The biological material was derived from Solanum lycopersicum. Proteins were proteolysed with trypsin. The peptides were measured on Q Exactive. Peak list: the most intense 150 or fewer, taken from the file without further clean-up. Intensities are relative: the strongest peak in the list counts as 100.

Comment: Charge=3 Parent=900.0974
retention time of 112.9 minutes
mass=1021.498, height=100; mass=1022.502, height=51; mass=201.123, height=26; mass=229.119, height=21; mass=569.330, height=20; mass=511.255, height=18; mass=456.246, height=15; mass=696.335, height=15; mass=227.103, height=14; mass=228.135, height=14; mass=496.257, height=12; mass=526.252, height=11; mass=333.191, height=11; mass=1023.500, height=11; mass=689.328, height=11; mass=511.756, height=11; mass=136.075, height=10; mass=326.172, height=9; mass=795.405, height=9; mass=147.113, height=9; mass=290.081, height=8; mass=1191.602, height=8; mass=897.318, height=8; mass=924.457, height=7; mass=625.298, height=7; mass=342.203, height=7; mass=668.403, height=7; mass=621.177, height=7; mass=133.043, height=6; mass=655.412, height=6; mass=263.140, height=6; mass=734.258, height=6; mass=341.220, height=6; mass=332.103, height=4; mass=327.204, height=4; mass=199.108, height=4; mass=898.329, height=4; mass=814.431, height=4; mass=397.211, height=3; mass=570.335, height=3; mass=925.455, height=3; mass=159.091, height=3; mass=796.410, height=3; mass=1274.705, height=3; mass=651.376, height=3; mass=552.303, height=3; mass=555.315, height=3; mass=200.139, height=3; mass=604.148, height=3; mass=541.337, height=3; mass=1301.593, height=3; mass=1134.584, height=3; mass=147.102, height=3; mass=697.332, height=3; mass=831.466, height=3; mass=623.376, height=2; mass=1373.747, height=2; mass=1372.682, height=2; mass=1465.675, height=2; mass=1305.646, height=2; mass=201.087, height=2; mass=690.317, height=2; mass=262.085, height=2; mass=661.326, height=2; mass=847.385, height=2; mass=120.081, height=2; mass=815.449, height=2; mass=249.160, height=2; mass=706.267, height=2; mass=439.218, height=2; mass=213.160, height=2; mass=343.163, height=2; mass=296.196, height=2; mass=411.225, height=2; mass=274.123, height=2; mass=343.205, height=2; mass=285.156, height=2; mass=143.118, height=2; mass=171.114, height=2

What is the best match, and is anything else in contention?
DILNLVYIC[Carbamidomethyl]EC[Carbamidomethyl]NGLPEVAEYWK
Estimated probability: 0.99

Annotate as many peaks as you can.
* 133.043 = imm(C(cam))
* 136.075 = imm(Y)
* 143.118 = internal GL-CO
* 147.113 = y1
* 159.091 = imm(W)
* 171.114 = internal GL
* 199.108 = internal PE-CO
* 200.139 = internal LN-CO
* 201.087 = internal AE
* 201.123 = a2
* 213.160 = internal LV
* 227.103 = internal PE
* 228.135 = internal LN
* 229.119 = b2
* 262.085 = internal C[Carbamidomethyl]E-CO
* 263.140 = internal VY
* 274.123 = internal IC[Carbamidomethyl]
* 285.156 = internal NGL
* 290.081 = internal C[Carbamidomethyl]E
* 326.172 = internal PEV
* 327.204 = internal NLV
* 332.103 = internal C[Carbamidomethyl]NG
* 333.191 = y2
* 341.220 = internal ILN
* 342.203 = b3
* 343.205 = b3 13C
* 397.211 = internal GLPE
* 439.218 = b4-NH3
* 456.246 = b4
* 496.257 = y3
* 511.255 = y8++
* 511.756 = y8++ 13C
* 526.252 = internal PEVAE
* 541.337 = a5
* 552.303 = b5-NH3
* 569.330 = b5
* 570.335 = b5 13C
* 625.298 = y4
* 651.376 = b6-NH3
* 668.403 = b6
* 696.335 = y5
* 795.405 = y6
* 796.410 = y6 13C
* 814.431 = b7-NH3
* 831.466 = b7
* 924.457 = y7
* 925.455 = y7 13C
* 1021.498 = y8
* 1022.502 = y8 13C
* 1023.500 = y8 13C2
* 1134.584 = y9
* 1191.602 = y10
* 1305.646 = y11
* 1465.675 = y12

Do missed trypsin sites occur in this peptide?
No missed cleavages.

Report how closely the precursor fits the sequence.
The computed m/z is 900.1012; the error is therefore -4.3 ppm.

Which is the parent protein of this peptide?
UDP-glucose 6-dehydrogenase (LOC101263958, A0A3Q7F9B8), residues 276 to 297 (other genes whose proteins hold it: 1).

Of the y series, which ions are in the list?
y1, y2, y3, y4, y5, y6, y7, y8, y9, y10, y11 and y12.